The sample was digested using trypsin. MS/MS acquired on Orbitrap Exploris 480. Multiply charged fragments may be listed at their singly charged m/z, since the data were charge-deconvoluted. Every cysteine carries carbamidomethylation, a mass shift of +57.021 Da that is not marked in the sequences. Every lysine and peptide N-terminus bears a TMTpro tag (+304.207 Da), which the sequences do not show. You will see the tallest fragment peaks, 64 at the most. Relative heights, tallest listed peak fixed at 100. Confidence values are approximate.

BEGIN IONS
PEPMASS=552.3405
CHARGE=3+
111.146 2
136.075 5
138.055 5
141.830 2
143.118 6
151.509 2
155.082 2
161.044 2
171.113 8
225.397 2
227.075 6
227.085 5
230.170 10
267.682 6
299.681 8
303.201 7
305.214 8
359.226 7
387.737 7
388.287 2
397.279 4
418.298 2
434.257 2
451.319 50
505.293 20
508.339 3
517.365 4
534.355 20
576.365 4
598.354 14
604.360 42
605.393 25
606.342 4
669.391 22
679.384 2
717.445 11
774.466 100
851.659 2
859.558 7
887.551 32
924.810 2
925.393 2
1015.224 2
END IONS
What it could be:
- EAVLGLVAM[Oxidation]K	secure
Mods: oxidation on M9 | Theoretical neutral mass: 1653.9985 Da | Explained intensity: 80% | Bonds covered: 9 of 9 | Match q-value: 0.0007
Labelled peaks: 774.466 = b5 | 451.319 = y1 | 604.360 = b3 | 887.551 = b6 | 605.393 = y3-CH4SO | 669.391 = y3 | 505.293 = b2 | 534.355 = y2-CH4SO | 598.354 = y2 | 717.445 = b4 | 299.681 = y2^2 | 171.113 = AV internal | 305.214 = cleaved tag | 859.558 = a6 | 143.118 = AV-CO internal | 267.682 = y2-CH4SO^2 | 576.365 = a3 | 434.257 = b1